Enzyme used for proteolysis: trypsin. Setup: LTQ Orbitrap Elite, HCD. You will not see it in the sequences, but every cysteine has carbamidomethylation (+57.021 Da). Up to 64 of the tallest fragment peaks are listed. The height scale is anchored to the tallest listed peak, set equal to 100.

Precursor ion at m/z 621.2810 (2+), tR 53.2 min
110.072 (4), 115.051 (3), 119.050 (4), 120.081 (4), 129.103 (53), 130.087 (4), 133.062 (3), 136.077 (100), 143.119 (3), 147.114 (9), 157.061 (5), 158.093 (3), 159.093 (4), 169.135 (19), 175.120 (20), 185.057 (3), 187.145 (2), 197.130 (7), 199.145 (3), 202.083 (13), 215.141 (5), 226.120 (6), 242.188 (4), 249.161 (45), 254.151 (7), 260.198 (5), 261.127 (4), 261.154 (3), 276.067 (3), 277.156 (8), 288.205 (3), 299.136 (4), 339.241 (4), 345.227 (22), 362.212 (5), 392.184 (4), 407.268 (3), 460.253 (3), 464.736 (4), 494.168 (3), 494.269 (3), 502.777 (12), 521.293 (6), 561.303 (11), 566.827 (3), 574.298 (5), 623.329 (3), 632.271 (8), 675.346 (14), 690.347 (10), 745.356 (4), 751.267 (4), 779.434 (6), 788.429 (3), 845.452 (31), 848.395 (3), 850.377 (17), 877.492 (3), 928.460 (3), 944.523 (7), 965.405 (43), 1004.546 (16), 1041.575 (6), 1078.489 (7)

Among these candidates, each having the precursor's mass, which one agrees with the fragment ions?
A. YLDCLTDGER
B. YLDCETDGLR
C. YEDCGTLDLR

B, peptide YLDCETDGLR.

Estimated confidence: 0.99
Interpreted peaks:
175.12  y1
288.21  y2
345.23  y3
460.25  y4
561.30  y5
690.35  y6
850.38  y7
965.41  y8
1078.49  y9
277.16  b2
392.18  b3
158.09  y1-NH3
249.16  a2
276.07  int(DC)
136.08  imm(Y)